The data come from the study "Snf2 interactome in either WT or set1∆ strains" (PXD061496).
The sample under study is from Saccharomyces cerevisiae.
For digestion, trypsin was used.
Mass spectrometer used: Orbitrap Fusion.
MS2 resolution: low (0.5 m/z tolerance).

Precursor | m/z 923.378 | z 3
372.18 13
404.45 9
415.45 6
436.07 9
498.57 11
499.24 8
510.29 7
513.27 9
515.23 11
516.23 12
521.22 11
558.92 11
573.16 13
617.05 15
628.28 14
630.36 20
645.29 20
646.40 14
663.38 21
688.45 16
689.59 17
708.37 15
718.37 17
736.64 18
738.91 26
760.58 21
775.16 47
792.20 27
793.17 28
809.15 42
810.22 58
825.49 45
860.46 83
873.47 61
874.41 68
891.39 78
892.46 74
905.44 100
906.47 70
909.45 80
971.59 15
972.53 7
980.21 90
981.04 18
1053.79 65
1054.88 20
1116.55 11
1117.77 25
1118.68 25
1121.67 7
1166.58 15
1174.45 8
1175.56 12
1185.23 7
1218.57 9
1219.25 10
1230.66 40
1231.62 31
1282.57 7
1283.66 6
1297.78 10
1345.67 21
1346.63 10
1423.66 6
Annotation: b6-H2O at 516.23 | y9 2+ at 558.92 | b7-H2O at 645.29 | b7 at 663.38 | b15-H2O 2+ at 760.58 | b9-H2O at 891.39 | b9 at 909.45 | y17 2+ at 980.21 | y18 2+ at 1053.79 | y9 at 1116.55 | y21 2+ at 1218.57 | y10 at 1231.62 | y23 2+ or b24 2+ at 1297.78 | y11 at 1345.67 | y11 M+1 at 1346.63 | b14 at 1423.66
Best candidate: SSSASNEFVPNTSDNN[Deamidated]NNSNNHNM[Oxidation]R (unlikely) / SSSASNEFVPNTSDN[Deamidated]NNNSNNHNM[Oxidation]R (unlikely) / SSSASNEFVPNTSDNNNNSNN[Deamidated]HNM[Oxidation]R (unlikely) / SSSASNEFVPNTSDNNNNSNNHN[Deamidated]M[Oxidation]R (unlikely)